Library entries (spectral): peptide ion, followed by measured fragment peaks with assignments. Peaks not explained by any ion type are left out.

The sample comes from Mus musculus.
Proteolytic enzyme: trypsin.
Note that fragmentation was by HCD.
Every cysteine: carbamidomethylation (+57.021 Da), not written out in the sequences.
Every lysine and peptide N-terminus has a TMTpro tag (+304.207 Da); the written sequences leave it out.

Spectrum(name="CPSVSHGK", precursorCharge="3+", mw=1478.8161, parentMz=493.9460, mz=[195.088, 197.103, 225.098, 305.215, 323.204, 366.720, 437.250, 451.320, 465.245, 477.742, 486.747, 487.943, 508.295, 508.341, 515.259, 621.337, 631.319, 645.400, 649.329, 714.421, 720.401, 732.433, 748.399, 807.434, 817.417, 831.496, 835.429, 1015.585], RelativeIntensity=[3, 5, 15, 3, 36, 15, 4, 16, 40, 3, 5, 5, 8, 100, 4, 4, 16, 20, 23, 3, 14, 26, 34, 4, 16, 4, 49, 12], ann=["int. HG", "int. SH-CO", "int. SH", "intact tag", "y3++", "y4++", "a1+", "y1+", "b1+", "b6-H2O++", "b6++", "prec-H2O+++", "y7++", "y2+", "b7++", "a3+", "b3-H2O+", "y3+", "b3+", "y4-H2O+", "a4+", "y4+", "b4+", "a5+", "b5-H2O+", "y5+", "b5+", "y7+"])
Probability: 99%

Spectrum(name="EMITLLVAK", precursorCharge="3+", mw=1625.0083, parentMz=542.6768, mz=[143.118, 171.113, 185.165, 187.144, 197.129, 199.181, 213.160, 215.139, 227.176, 305.215, 311.217, 434.258, 451.320, 504.348, 522.357, 565.299, 603.416, 621.426, 650.388, 678.383, 734.511, 761.419, 779.429, 847.596, 864.521, 874.505, 892.513, 1005.599], RelativeIntensity=[3, 2, 7, 3, 3, 2, 3, 2, 2, 3, 1, 8, 51, 1, 100, 21, 1, 50, 2, 20, 11, 56, 53, 1, 3, 13, 52, 16], ann=["int. VA-CO", "int. VA", "int. LV-CO", "int. IT-CO", "int. IT-H2O", "int. LL-CO", "int. LV", "int. IT", "int. LL", "intact tag", "y3++", "b1+", "y1+", "y2-H2O+", "y2+", "b2+", "y3-H2O+", "y3+", "a3+", "b3+", "y4+", "b4-H2O+", "b4+", "y5+", "a5+", "b5-H2O+", "b5+", "b6+"])
Probability: 99%

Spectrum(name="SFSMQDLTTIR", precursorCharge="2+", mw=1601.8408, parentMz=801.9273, mz=[158.092, 175.119, 187.144, 215.139, 244.093, 271.176, 288.203, 305.214, 372.224, 375.133, 389.251, 392.246, 462.165, 490.298, 511.320, 539.315, 603.382, 608.334, 626.347, 718.407, 729.391, 757.387, 792.922, 846.468, 885.444, 977.504, 1000.472, 1064.539, 1113.555, 1211.608, 1214.607, 1297.643, 1298.639, 1315.651, 1410.726], RelativeIntensity=[7, 38, 4, 5, 8, 9, 6, 7, 4, 3, 5, 20, 4, 6, 4, 9, 100, 4, 16, 7, 4, 13, 16, 5, 8, 6, 66, 17, 9, 23, 6, 8, 12, 3, 4], ann=["y1-NH3+", "y1+", "int. LT-CO", "int. LT", "int. QD", "y2-NH3+", "y2+", "intact tag", "y3-NH3+", "int. MQD", "y3+", "b1+", "int. SMQD", "y4+", "a2+", "b2+", "y5+", "b3-H2O+", "b3+", "y6+", "a4+", "b4+", "prec-H2O++", "y7+", "b5+", "y8+", "b6+", "y9+", "b7+", "y10+", "b8+", "b9-H2O+", "b9-H2O+ 13C", "b9+", "b10-H2O+"])
Probability: 99%